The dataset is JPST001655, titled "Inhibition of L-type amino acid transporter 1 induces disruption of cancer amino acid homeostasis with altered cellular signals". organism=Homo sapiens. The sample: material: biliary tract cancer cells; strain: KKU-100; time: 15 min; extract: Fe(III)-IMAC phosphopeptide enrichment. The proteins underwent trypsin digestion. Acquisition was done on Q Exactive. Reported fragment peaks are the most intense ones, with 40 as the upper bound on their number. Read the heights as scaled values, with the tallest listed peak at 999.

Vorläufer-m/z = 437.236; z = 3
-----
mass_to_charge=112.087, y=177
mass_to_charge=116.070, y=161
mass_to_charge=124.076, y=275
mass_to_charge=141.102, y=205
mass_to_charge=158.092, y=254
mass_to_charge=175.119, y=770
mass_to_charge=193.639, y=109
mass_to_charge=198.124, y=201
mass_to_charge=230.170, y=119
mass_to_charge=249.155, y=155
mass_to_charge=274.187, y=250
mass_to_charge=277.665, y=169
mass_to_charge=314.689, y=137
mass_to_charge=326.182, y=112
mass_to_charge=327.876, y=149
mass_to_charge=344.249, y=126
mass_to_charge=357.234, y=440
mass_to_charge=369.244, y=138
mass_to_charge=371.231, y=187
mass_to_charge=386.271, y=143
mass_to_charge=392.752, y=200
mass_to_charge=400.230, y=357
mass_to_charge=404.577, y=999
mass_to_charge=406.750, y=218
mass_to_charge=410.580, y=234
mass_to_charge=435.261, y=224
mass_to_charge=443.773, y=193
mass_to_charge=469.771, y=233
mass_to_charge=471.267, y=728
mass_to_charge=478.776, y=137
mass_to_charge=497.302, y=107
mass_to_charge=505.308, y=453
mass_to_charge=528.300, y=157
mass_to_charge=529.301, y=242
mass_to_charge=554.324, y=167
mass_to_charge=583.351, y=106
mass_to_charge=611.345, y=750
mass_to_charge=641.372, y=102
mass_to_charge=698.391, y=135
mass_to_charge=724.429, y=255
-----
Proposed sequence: [TMT6plex]-RQGGLAGS[Phospho]VR - very high, 99%
Molecular formula: C48[13C]4H94N18[15N]O18P
Calculated mass: 1308.6866 Da
Share of listed intensity explained: 66%
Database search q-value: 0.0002
Species: Homo sapiens
Residues the ladder does not order: Q2-G4
Fragment assignments: y1 (175.119), y2 (274.187), b1 (386.271), b1^2 (193.639), b4^2 (314.689), b5^2 (371.231), b6^2 (406.750), b7^2 (435.261), y1-NH3 (158.092), y4-H3PO4 (400.230), y5-H3PO4 (471.267), y7-H3PO4 (641.372), y8-H3PO4 (698.391), b2-NH3 (497.302), b2-NH3^2 (249.155), b3-NH3 (554.324), b3-NH3^2 (277.665), b4-NH3 (611.345), b5-NH3 (724.429), b8-H3PO4^2 (469.771), p-H3PO4^3 (404.577), Imm-R-NH3 (112.087), cleaved tag (230.170)